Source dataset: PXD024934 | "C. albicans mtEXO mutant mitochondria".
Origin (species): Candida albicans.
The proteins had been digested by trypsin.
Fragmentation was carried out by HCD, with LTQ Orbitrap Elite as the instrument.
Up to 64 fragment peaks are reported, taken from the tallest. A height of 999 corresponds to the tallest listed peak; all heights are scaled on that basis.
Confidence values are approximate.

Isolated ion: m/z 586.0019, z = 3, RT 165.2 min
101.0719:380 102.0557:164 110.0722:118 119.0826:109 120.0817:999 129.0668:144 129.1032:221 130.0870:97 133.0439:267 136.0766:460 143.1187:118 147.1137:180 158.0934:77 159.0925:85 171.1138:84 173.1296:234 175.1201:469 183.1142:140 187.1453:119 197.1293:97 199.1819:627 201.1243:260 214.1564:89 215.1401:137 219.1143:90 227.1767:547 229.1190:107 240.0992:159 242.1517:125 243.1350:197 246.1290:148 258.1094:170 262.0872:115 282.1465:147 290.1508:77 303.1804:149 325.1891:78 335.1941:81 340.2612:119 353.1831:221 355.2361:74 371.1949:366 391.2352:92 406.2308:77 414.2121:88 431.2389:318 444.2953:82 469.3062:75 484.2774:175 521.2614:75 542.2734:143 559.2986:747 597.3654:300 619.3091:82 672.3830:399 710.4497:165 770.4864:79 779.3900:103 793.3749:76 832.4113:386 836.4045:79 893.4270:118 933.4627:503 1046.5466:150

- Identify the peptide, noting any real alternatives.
  #1 LLIEQILTC(cam)IQQQR (confidence 99%)

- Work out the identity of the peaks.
  m/z 101.0719: imm. Q
m/z 102.0557: imm. E
m/z 133.0439: imm. C(cam)
m/z 158.0934: y1-17
m/z 175.1201: y1
m/z 187.1453: int LT-28
m/z 197.1293: int LT-18
m/z 199.1819: a2
m/z 214.1564: int QI-28
m/z 215.1401: int LT
m/z 227.1767: b2
m/z 240.0992: int EQ-18
m/z 242.1517: int QI
m/z 243.1350: int IE
m/z 258.1094: int EQ
m/z 262.0872: int TC(cam)
m/z 303.1804: y2
m/z 340.2612: b3
m/z 353.1831: int IEQ-18
m/z 355.2361: int QIL
m/z 371.1949: int IEQ
m/z 414.2121: y3-17
m/z 431.2389: y3
m/z 469.3062: b4
m/z 484.2774: int LIEQ
m/z 542.2734: y4-17
m/z 559.2986: y4
m/z 597.3654: b5
m/z 672.3830: y5
m/z 710.4497: b6
m/z 832.4113: y6
m/z 933.4627: y7
m/z 1046.5466: y8

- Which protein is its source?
  Cullin (CDC53, Q5AJB7), residues 165 to 178.